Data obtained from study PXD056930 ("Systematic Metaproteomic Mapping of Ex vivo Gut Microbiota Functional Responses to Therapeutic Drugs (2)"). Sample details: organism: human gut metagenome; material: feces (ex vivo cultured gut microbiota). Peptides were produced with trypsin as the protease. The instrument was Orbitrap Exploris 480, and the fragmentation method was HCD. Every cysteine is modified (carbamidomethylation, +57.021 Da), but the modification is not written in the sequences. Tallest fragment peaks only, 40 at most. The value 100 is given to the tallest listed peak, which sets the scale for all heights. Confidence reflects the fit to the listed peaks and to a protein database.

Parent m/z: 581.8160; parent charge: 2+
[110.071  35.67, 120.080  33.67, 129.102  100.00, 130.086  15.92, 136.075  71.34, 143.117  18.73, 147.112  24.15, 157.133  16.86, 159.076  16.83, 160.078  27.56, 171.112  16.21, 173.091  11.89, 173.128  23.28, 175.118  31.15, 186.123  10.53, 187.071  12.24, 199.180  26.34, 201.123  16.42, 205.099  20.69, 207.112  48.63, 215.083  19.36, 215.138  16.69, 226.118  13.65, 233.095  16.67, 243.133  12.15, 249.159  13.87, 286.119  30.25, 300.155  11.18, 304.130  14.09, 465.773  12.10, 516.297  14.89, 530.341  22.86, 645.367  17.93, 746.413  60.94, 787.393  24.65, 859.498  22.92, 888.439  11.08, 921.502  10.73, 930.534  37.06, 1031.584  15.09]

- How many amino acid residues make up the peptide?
  The peptide is 10 residues long.

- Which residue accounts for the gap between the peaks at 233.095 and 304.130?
  gap=71.035; residue=alanine (A); residue mass=71.037

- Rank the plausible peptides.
  - MTAITDKLNR (confidence 99%)

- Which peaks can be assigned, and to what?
  y(1) at 175.118, y(4) at 530.341, y(5) at 645.367, y(6) at 746.413, y(7) at 859.498, y(8) at 930.534, y(8)^2 at 465.773, y(9) at 1031.584, y(9)^2 at 516.297, b(2) at 233.095, b(3) at 304.130, b(2)-H2O at 215.083, b(3)-H2O at 286.119, a(2) at 205.099

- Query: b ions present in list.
  b2 and b3.

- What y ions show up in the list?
  y1, y4, y5, y6, y7, y8 and y9.

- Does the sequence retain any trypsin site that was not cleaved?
  The missed-cleavage count is 1, with no cut after K7.